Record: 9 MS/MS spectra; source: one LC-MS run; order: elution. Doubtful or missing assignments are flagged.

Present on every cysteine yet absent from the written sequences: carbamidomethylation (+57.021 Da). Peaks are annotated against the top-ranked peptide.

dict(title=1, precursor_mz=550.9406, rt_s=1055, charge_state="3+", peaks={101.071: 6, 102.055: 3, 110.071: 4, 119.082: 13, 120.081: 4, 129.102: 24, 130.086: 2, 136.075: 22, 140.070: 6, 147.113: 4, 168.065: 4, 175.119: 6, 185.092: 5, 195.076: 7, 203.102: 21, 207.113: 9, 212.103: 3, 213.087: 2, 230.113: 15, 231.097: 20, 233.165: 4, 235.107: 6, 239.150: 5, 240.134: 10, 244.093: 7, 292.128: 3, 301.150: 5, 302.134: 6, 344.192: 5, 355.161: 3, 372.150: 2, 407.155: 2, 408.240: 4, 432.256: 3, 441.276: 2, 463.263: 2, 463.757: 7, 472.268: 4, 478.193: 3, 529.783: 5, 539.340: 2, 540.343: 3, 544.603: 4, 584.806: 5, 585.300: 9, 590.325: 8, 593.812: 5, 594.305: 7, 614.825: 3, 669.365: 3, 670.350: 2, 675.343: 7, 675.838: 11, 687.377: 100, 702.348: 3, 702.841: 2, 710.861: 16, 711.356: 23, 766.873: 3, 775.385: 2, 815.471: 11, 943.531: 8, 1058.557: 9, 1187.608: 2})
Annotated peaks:
y1 +R	175.119
y4 +SGL	432.256
y6 +GT	590.325
y7 +P	687.377
y7²⁺	344.192
y8 +K	815.471
y8²⁺	408.240
y9 +Q	943.531
y9²⁺	472.268
y10 +D	1058.557
y10²⁺	529.783
y11 +Q[+0.9840]	1187.608
y11²⁺	594.305
y12²⁺ +Y	675.838
y13²⁺ +A	711.356
y14²⁺ +Q	775.385
b2 +TQ	230.113
b3 +A	301.150
y7-H2O	669.365
y7-NH3	670.350
y9-H2O²⁺	463.263
y9-NH3²⁺	463.757
y11-H2O²⁺	585.300
y13-H2O²⁺	702.348
y13-NH3²⁺	702.841
y14-NH3²⁺	766.873
b2-H2O	212.103
b2-NH3	213.087
AY-CO internal	207.113
AY internal	235.107
DQ internal	244.093
immonium Q	101.071
immonium Y	136.075
Leading candidate: TQAYQ[+0.9840]DQKPGTSGLR [0.80]; else TQ[+0.9840]AYQDQKPGTSGLR [0.15]

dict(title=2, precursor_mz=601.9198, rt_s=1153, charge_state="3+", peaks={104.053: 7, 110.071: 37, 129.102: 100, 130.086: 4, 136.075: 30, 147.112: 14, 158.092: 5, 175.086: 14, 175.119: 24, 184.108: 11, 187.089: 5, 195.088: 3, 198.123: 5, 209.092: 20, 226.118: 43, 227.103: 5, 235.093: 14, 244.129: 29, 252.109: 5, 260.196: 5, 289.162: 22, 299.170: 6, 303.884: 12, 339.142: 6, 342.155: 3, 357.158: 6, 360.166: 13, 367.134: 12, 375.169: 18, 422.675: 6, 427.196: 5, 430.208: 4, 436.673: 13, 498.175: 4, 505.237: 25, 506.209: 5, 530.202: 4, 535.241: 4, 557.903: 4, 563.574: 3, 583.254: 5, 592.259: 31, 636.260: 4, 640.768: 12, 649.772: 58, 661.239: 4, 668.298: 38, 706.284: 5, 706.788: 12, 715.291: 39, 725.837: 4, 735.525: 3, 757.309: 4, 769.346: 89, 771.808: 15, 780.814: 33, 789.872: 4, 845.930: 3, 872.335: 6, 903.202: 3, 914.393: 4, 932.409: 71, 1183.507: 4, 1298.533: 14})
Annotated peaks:
y1 +R	175.119
y2 +N	289.162
y4 +SE	505.237
y5 +Y	668.298
y6 +T	769.346
y7 +Y	932.409
y8²⁺ +H	535.241
y10 +GG	1183.507
y10²⁺	592.259
y11 +N[+0.9840]	1298.533
y11²⁺	649.772
y12²⁺ +M	715.291
y13²⁺ +M	780.814
y14³⁺ +K	563.574
b2 +DK	244.129
b3 +M	375.169
b4 +M	506.209
b8	872.335
b8²⁺	436.673
y1-NH3	158.092
y7-H2O	914.393
y10-H2O²⁺	583.254
y11-H2O²⁺	640.768
y12-H2O²⁺	706.284
y13-H2O²⁺	771.808
b2-H2O	226.118
b2-NH3	227.103
b3-H2O	357.158
GH internal	195.088
GGH internal	252.109
N[+0.9840]GGH internal	367.134
immonium M	104.053
immonium H	110.071
immonium Y	136.075
Leading candidate: DKMMN[+0.9840]GGHYTYSENR [0.99]
Explained intensity: 70%
Order taken from the database: S12-E13

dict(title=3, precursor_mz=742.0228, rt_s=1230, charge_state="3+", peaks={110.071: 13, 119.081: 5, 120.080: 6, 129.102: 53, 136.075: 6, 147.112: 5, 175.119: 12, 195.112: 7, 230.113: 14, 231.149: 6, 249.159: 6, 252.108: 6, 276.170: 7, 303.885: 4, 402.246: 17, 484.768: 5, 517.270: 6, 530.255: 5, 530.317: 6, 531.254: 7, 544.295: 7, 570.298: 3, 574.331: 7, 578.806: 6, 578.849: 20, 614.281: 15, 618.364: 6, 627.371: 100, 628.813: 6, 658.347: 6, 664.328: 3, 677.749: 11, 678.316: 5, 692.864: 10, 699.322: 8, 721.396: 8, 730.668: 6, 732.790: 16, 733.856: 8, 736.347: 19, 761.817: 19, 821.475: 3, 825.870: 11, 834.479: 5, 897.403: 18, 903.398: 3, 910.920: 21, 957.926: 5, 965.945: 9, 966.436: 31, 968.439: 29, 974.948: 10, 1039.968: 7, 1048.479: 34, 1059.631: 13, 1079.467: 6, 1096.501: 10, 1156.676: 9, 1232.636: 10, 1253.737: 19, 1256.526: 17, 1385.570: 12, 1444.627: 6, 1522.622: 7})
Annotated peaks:
y1 +R	175.119
y3 +LN	402.246
y4 +D	517.270
y8	897.403
y9 +A	968.439
y10 +Q	1096.501
y11 +C	1256.526
y12 +E	1385.570
y13 +H	1522.622
y13²⁺	761.817
y14²⁺ +K	825.870
y16²⁺ +GI	910.920
y17²⁺ +Q	974.948
y18²⁺ +F	1048.479
y18³⁺	699.322
b2 +KF	276.170
b5 +QGI	574.331
b8²⁺ +KHE	484.768
b10²⁺ +CQ	628.813
b11²⁺ +A	664.328
y10-NH3	1079.467
y17-H2O²⁺	965.945
y17-NH3²⁺	966.436
y18-NH3²⁺	1039.968
b7-H2O	821.475
b16-NH3²⁺	903.398
p-NH3³⁺	736.347
immonium H	110.071
immonium F	120.080
Leading candidate: KFQGIKHECQAN[-17.0265]GPEDLNR [0.70]

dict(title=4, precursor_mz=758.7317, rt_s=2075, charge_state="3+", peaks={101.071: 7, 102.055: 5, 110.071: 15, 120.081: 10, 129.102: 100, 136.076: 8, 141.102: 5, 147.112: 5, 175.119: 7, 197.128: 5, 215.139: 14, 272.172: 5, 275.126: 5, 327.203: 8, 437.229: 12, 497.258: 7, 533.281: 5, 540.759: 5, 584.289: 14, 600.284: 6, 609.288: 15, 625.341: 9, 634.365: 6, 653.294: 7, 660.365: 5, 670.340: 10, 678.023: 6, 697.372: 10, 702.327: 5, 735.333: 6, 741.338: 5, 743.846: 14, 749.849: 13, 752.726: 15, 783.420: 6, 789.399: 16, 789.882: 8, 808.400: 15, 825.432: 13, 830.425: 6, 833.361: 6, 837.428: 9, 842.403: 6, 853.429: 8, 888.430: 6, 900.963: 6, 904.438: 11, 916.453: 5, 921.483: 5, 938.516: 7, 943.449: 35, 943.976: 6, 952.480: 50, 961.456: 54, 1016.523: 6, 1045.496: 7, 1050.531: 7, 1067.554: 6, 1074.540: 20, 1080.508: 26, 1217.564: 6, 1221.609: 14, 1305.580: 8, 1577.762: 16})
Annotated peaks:
y1 +K	147.112
y5	660.365
y7 +DE	904.438
y8 +G	961.456
y9 +L	1074.540
y10 +F	1221.609
y13 +PMQ	1577.762
y14²⁺ +K	853.429
y16²⁺ +PT	952.480
y17²⁺ +K	1016.523
y17³⁺	678.023
y1-H2O	129.102
y8-H2O	943.449
a1	102.055
a2	215.139
p-H2O³⁺	752.726
KPT internal	327.203
immonium Q	101.071
immonium F	120.081
Leading candidate: ELKPTKPMQFLGDEET[+27.9949]VRK [0.85]
Explained intensity: 51%
Order taken from the database: E1-L2, P4-T5, P7-Q9, D13-E14, E15-R18

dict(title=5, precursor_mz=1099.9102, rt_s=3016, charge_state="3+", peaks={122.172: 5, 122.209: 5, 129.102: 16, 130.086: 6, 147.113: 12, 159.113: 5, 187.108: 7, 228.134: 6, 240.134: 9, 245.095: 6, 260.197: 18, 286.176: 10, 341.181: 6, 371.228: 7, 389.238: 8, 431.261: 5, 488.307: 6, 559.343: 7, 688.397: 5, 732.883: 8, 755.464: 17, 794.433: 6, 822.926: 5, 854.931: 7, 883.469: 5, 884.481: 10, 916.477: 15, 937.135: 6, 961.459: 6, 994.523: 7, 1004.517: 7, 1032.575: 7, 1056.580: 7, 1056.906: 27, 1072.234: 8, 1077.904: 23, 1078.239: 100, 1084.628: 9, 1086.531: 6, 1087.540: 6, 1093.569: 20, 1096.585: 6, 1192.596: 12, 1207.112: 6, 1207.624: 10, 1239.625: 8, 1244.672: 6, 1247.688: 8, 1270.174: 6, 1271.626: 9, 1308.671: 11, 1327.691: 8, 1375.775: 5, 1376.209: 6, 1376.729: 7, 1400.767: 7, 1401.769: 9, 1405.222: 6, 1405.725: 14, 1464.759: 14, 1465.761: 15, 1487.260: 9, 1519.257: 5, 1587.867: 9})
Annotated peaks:
y1 +K	147.113
y3²⁺ +VA	159.113
y4 +N	431.261
y7 +SAV	688.397
y11	1032.575
y12 +C	1192.596
y20²⁺	1004.517
y27²⁺	1376.729
y28²⁺ +G	1405.222
b14	1401.769
y1-H2O	129.102
y1-NH3	130.086
b3-H2O	240.134
b13-NH3	1271.626
b20-NH3²⁺	994.523
p-NH3³⁺	1093.569
y28²⁺ 13C	1405.725
Leading candidate: GTVQTGVDTTKTVLTGTKDTVCSGVTSAVNVAK picked at isotope +2 [0.90]
Explained intensity: 24%
Order taken from the database: G1-T5, V7-V13, T15-V21, S23-T26, S27-V29, V31-A32

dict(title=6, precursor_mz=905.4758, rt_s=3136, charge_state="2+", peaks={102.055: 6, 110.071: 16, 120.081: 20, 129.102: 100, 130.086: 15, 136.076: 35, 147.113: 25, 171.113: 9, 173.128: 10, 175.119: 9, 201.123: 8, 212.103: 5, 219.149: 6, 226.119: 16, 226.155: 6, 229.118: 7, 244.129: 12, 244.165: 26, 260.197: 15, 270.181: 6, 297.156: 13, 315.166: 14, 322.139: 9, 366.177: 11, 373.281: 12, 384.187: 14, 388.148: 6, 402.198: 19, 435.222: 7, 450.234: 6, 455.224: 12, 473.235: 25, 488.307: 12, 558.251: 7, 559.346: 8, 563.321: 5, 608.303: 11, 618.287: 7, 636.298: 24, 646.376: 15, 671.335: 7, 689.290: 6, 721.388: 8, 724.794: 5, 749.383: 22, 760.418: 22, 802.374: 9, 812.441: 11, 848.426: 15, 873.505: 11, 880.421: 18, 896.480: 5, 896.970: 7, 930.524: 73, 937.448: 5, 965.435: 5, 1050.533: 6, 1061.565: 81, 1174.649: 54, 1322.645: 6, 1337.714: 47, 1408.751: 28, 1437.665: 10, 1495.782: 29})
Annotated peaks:
y1 +K	147.113
y2 +L	260.197
y3 +L	373.281
y4 +D	488.307
y5 +A	559.346
y6 +S	646.376
y7 +N	760.418
y8 +L	873.505
y9 +G	930.524
y10 +M	1061.565
y11 +L	1174.649
y12 +Y	1337.714
y13 +A	1408.751
y14 +S	1495.782
y15²⁺ +K	812.441
b3 +ADK	315.166
b4 +S	402.198
b5 +A	473.235
b6 +Y	636.298
b7 +L	749.383
b8 +M	880.421
b9 +G	937.448
b10 +L	1050.533
b13 +NSA	1322.645
b14 +D	1437.665
y1-H2O	129.102
y1-NH3	130.086
b3-H2O	297.156
b4-H2O	384.187
b5-H2O	455.224
b6-H2O	618.287
a6	608.303
a7	721.388
GL internal	171.113
DL-CO internal	201.123
DL internal	229.118
DK internal	244.129
SAY internal	322.139
NSAD internal	388.148
SAYL internal	435.222
KSAY internal	450.234
immonium Y	136.076
Leading candidate: ADKSAYLMGLNSADLLK [0.99]
Explained intensity: 81%
Order taken from the database: A1-D2

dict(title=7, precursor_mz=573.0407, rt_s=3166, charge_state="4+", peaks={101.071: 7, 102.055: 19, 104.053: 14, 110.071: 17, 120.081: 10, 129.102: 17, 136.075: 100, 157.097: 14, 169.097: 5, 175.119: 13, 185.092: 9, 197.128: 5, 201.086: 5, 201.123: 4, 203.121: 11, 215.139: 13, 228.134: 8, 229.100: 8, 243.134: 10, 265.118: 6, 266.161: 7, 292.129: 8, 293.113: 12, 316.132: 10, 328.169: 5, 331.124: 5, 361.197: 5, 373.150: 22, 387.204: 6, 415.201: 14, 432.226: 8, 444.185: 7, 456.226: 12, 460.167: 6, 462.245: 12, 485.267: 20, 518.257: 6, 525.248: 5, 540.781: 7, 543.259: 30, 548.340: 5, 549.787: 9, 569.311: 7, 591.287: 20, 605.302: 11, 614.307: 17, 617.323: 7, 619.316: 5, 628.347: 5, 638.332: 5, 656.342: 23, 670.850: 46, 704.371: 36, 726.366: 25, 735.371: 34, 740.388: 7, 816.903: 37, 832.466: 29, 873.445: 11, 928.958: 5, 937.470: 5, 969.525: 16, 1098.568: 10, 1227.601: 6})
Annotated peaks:
y1 +R	175.119
y2 +W	361.197
y3 +T	462.245
y4 +E	591.287
y5 +I	704.371
y6 +K	832.466
y7 +H	969.525
y7²⁺	485.267
y8 +E	1098.568
y8²⁺	549.787
y9 +E	1227.601
y9²⁺	614.307
y10²⁺ +L	670.850
y11²⁺ +E	735.371
y12²⁺ +Y	816.903
y13²⁺ +I	873.445
y14²⁺ +Q	937.470
b2 +SP	185.092
b3 +M	316.132
b4 +V	415.201
b5 +Q	543.259
b6 +I	656.342
y8-H2O²⁺	540.781
y9-H2O²⁺	605.302
y11-H2O²⁺	726.366
y14-NH3²⁺	928.958
b5-H2O	525.248
b6-H2O	638.332
a2	157.097
a4	387.204
a6	628.347
EL-CO internal	215.139
VQ internal	228.134
PM internal	229.100
EL internal	243.134
YE-CO internal	265.118
HK internal	266.161
YE internal	293.113
PMV internal	328.169
PMVQ internal	456.226
PMVQI internal	569.311
immonium Q	101.071
immonium E	102.055
immonium M	104.053
immonium H	110.071
immonium Y	136.075
Leading candidate: SPMVQIYELEEHKIETWR picked at isotope +1 [0.99]
Explained intensity: 84%
Order taken from the database: S1-P2

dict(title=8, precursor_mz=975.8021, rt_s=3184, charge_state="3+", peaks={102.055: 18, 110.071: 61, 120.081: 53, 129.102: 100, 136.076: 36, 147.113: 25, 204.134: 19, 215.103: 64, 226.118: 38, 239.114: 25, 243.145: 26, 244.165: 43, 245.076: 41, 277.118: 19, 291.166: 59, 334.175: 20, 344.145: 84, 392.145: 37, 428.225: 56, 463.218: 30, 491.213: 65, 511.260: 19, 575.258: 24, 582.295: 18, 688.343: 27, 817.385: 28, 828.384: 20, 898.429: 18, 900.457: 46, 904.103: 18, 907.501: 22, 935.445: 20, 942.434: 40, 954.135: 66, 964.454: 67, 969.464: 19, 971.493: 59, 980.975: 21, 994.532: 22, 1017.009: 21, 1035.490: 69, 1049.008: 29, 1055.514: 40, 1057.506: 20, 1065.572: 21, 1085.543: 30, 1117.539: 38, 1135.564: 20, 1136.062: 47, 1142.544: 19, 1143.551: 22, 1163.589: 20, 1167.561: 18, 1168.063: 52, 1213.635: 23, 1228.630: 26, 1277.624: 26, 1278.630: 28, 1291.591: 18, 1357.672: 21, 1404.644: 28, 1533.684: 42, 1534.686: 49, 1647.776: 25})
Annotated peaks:
y1 +K	147.113
y2 +G	204.134
y3 +S	291.166
y4 +H	428.225
y5 +M[+15.9949]	575.258
y6 +L	688.343
y7 +E	817.385
y8 +F	964.454
y9 +A	1035.490
y10 +K	1163.589
y10²⁺	582.295
y11 +N[+0.9840]	1278.630
y16²⁺	935.445
y18²⁺ +NL	1049.008
y19²⁺ +H	1117.539
y20²⁺ +T	1168.063
y23³⁺ +EFV	904.103
b2 +VD	215.103
b3 +E	344.145
b4 +F	491.213
b7 +VTH	828.384
b8 +N	942.434
b9 +L	1055.514
b10 +S	1142.544
b12 +FD	1404.644
b13 +E	1533.684
b17²⁺	980.975
y1-H2O	129.102
y5-CH4SO	511.260
y8-CH4SO	900.457
y9-CH4SO	971.493
y20-CH4SO²⁺	1136.062
a4	463.218
p-CH4SO³⁺	954.135
p-H2O³⁺	969.464
TH internal	239.114
DE internal	245.076
EF internal	277.118
DEF internal	392.145
immonium E	102.055
immonium H	110.071
immonium F	120.081
b10 13C	1143.551
b13 13C	1534.686
Leading candidate: VDEFVTHNLSFDEIN[+0.9840]KAFELM[+15.9949]HSGK picked at isotope +1 [0.70]; else VDEFVTHNLSFDEINKAFELM[+15.9949]HSGK picked at isotope +2 [0.20]

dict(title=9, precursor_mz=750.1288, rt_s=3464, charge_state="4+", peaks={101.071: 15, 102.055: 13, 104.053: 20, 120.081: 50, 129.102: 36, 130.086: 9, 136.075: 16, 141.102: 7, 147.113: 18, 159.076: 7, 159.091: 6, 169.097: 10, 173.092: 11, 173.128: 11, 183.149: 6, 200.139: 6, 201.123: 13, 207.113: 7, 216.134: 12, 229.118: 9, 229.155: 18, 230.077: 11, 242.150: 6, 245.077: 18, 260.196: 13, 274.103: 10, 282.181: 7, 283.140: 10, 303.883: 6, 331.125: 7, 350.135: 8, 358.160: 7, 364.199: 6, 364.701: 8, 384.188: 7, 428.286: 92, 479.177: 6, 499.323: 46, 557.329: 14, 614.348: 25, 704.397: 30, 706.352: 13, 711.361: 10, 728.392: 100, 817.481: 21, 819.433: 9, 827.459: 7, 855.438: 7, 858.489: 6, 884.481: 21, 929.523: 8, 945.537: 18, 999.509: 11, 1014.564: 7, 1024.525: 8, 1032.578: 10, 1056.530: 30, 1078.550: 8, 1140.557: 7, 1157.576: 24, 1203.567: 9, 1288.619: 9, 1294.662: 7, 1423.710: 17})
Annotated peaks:
y1 +K	147.113
y2 +L	260.196
y5 +APA	499.323
y6 +D	614.348
y7 +N	728.392
y7²⁺	364.701
y8 +V	827.459
y9 +G	884.481
y10 +D	999.509
y11 +G	1056.530
y12 +T	1157.576
y13 +M	1288.619
b2 +SK	216.134
b4 +IV	428.286
b5 +E	557.329
b6 +F	704.397
b7 +L	817.481
b8 +Q	945.537
b9 +S	1032.578
b11 +FD	1294.662
b12 +E	1423.710
y1-H2O	129.102
y1-NH3	130.086
y7-NH3	711.361
y12-NH3	1140.557
b9-H2O	1014.564
AP-CO internal	141.102
TG internal	159.076
AP internal	169.097
TA internal	173.092
VE-CO internal	201.123
VE internal	229.118
ND internal	230.077
LQ internal	242.150
DE internal	245.077
TGD internal	274.103
PAL internal	282.181
TGDG internal	331.125
SFD internal	350.135
DEI internal	358.160
SFDE internal	479.177
immonium Q	101.071
immonium E	102.055
immonium M	104.053
immonium F	120.081
Leading candidate: SKIVEFLQSFDEITAMTGDGVNDAPALK picked at isotope +1 [0.99]
Explained intensity: 83%
Order taken from the database: S1-K2, I3-V4, F10-D11, I13-A15, A24-A26

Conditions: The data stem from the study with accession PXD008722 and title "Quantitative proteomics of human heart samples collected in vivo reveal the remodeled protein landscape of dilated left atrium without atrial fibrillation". Species: Homo sapiens. Experimental condition: material: right atrium biopsy; clinical group: mitral valve regurgitation; fraction: 4. Proteins were digested with trypsin. The fragmentation method was HCD, and the measurements were made on Q Exactive.